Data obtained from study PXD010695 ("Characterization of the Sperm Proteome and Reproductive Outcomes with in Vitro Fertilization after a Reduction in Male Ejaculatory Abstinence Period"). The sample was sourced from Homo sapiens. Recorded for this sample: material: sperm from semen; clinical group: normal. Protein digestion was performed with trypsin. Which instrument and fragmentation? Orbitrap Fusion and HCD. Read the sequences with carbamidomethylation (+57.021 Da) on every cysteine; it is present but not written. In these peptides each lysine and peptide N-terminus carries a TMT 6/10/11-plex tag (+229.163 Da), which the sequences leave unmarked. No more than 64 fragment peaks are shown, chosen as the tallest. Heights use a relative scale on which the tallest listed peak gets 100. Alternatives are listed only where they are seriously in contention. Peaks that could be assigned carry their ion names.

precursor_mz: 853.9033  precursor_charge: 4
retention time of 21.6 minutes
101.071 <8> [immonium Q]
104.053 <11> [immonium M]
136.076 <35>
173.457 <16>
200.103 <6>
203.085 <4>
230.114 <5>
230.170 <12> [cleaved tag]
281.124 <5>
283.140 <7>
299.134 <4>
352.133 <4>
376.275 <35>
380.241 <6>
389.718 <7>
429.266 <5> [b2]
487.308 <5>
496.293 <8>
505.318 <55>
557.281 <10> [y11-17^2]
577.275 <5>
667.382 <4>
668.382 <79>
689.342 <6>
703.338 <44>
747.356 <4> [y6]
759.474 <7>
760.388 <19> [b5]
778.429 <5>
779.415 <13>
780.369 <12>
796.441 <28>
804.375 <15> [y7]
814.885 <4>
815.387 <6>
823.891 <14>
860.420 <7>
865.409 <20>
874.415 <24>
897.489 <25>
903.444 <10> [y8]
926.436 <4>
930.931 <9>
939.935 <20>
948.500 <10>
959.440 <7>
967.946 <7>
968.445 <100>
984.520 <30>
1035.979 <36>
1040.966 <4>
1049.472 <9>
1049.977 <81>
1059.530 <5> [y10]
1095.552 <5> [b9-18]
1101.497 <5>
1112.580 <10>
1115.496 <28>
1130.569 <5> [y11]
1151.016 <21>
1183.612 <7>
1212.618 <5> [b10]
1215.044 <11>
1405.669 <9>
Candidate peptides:
1) AQPSM[Oxidation]PGQAVPCQEDTGPADAGVVGGQSWNR 90%
Formula: C139[13C]4H223N42[15N]O50S2; Theoretical neutral mass: 3411.5775 Da; Bond coverage: 8 of 30; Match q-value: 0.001; Protein: IQ domain-containing protein N (IQCN, Q9H0B3); Measured neutral mass: 3411.584 Da